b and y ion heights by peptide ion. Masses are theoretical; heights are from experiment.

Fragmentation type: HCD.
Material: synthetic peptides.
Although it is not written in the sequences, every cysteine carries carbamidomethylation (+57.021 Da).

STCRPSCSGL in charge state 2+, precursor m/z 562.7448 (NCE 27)
132.102 29 y1
189.087 31 b2
189.123 54 y2
276.155 31 y3
349.118 2 b3
425.171 13 b7++
436.186 12 y4
468.687 40 b8++
497.197 60 b9++
505.219 59 b4
519.229 12 y9++
523.218 2 y5
602.271 6 b5
620.271 48 y6
689.304 20 b6
776.372 21 y7
849.334 51 b7
936.403 100 y8
993.388 50 b9
1037.450 1 y9

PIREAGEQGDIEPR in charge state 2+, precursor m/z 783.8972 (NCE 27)
175.119 4 y1
272.172 100 y2
367.245 2 b3
401.214 2 y3
496.288 3 b4
514.298 64 y4
678.829 5 y12++
686.347 1 y6
735.371 2 y13++
753.389 10 b7
814.405 8 y7
1053.496 59 b10
1071.506 4 y10
1166.580 2 b11
1200.549 6 y11
1295.623 66 b12

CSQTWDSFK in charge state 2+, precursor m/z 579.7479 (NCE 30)
147.113 30 y1
248.070 40 b2
294.181 21 y2
376.129 12 b3
381.213 48 y3
477.176 10 b4
496.240 53 y4
682.320 96 y5
783.367 100 y6
911.426 53 y7
998.458 46 y8

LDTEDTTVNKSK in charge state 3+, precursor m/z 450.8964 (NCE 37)
147.113 80 y1
229.118 35 b2
234.145 57 y2
362.240 47 y3
476.283 100 y4
575.351 58 y5
676.399 58 y6
777.446 47 y7
892.473 60 y8
1021.516 22 y9

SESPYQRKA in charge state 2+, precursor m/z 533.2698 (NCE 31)
217.082 89 b2
374.251 30 y3
381.716 86 y6++
425.233 51 y7++
762.426 100 y6
849.458 40 y7

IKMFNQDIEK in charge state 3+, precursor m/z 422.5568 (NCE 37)
147.113 100 y1
242.186 28 b2
276.155 74 y2
317.673 2 b5++
373.227 25 b3
389.239 43 y3
439.215 1 b7++
504.266 40 y4
520.295 9 b4
632.325 14 y5
634.338 2 b5
746.368 11 y6
877.424 8 b7
893.436 14 y7
1024.477 6 y8

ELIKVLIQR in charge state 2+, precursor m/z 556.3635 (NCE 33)
175.119 10 y1
243.134 46 b2
303.178 6 y2
356.218 6 b3
378.758 24 y6++
416.262 15 y3
435.300 15 y7++
484.313 2 b4
491.842 7 y8++
529.346 63 y4
583.381 8 b5
628.414 100 y5
696.465 3 b6
756.509 83 y6
809.549 1 b7
869.593 32 y7
937.608 1 b8
982.677 1 y8

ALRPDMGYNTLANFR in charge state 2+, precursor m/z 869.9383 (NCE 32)
175.119 30 y1
185.128 14 b2
322.187 8 y2
341.230 63 b3
436.230 6 y3
438.282 1 b4
507.267 8 y4
509.742 5 b9++
553.309 100 b5
560.266 14 b10++
593.787 1 y10++
616.808 3 b11++
620.352 6 y5
652.327 4 b12++
684.350 6 b6
699.827 17 y12++
709.348 1 b13++
721.399 6 y6
741.371 5 b7
777.878 10 y13++
782.882 3 b14++
834.420 2 y14++
835.442 11 y7
904.435 10 b8
998.505 4 y8
1018.477 9 b9
1055.527 21 y9
1119.525 13 b10
1186.567 75 y10
1232.609 10 b11
1301.594 7 y11
1303.646 13 b12
1398.647 76 y12
1417.689 10 b13
1564.758 6 b14

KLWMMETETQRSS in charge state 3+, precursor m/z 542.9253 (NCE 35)
106.050 39 y1
193.082 8 y2
242.186 18 b2
289.648 7 y5++
349.183 26 y3
428.266 11 b3
460.722 2 b7++
477.242 41 y4
525.243 5 b8++
559.306 36 b4
578.289 100 y5
690.347 26 b5
707.332 35 y6
808.380 27 y7
819.389 15 b6
920.437 6 b7
937.422 7 y8

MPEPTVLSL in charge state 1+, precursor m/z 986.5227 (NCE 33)
219.134 13 y2
229.101 22 b2
332.218 6 y3
358.143 100 b3
431.286 5 y4
455.196 9 b4
556.244 43 b5
629.387 93 y6
655.312 76 b6
758.429 3 y7
768.396 42 b7

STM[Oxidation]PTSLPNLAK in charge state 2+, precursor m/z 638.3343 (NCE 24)
147.113 1 y1
189.087 2 b2
218.150 2 y2
331.234 1 y3
336.122 13 b3
433.175 1 b4
445.277 1 y4
470.777 4 y9++
534.223 1 b5
542.330 11 y5
544.294 45 y10++
594.818 2 y11++
621.255 1 b6
655.414 3 y6
734.339 2 b7
742.446 6 y7
843.493 3 y8
940.546 100 y9
945.435 1 b9
1058.519 1 b10
1087.582 3 y10
1129.556 1 b11

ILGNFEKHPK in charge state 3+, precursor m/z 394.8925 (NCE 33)
147.113 100 y1
227.175 9 b2
244.166 98 y2
284.197 6 b3
381.224 29 y3
393.219 15 y6++
450.240 8 y7++
478.751 43 y8++
509.319 16 y4
535.293 24 y9++
638.362 17 y5
785.430 23 y6
956.495 15 y8